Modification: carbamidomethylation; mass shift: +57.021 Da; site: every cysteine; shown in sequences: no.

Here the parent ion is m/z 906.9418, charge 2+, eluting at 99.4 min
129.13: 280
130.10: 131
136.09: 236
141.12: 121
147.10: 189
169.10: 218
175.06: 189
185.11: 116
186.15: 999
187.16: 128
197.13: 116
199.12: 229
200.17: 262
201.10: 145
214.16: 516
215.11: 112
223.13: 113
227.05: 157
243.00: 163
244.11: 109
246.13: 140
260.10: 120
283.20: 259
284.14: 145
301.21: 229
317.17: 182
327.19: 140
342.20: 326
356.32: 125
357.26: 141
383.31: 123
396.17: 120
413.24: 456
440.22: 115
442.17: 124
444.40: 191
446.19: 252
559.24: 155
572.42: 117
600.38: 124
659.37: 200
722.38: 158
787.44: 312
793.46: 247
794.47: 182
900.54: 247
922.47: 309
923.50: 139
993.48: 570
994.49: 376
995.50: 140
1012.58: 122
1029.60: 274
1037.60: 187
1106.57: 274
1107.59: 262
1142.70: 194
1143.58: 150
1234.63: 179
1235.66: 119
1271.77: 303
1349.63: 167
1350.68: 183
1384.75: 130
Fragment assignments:
175.06,y1 +R
246.13,y2 +A
317.17,y3 +A
559.24,y5 +LE
722.38,y6 +Y
793.46,y7 +A
922.47,y8 +E
993.48,y9 +A
1106.57,y10 +L
1234.63,y11 +Q
1349.63,y12 +D
214.16,b2 +NV
301.21,b3 +S
197.13,b2-17
283.20,b3-18
1350.68,b12-17
186.15,a2
446.19,y4 or b4-18
136.09,imm. Y
923.50,y8+i
994.49,y9+i
1235.66,y11+i
Peptide call: NVSYDQLAEAYLEAAR
Reliability: 99%
Calculated monoisotopic mass: 1811.8690 Da
Precursor mass error: +0.0 ppm
Bonds covered: 13 of 15
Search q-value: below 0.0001
From protein: Methionine synthase (metH, A0QZX6)
Residues: 164-179
Organism: Mycolicibacterium smegmatis

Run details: The sample was prepared from Mycolicibacterium smegmatis. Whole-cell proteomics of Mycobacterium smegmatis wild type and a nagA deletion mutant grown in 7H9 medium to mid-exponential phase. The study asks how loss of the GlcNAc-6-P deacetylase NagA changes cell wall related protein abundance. Proteins were subjected to digestion with trypsin. Instrument used: Orbitrap Fusion. Fragments were measured at unit resolution, so match them within 0.5 m/z.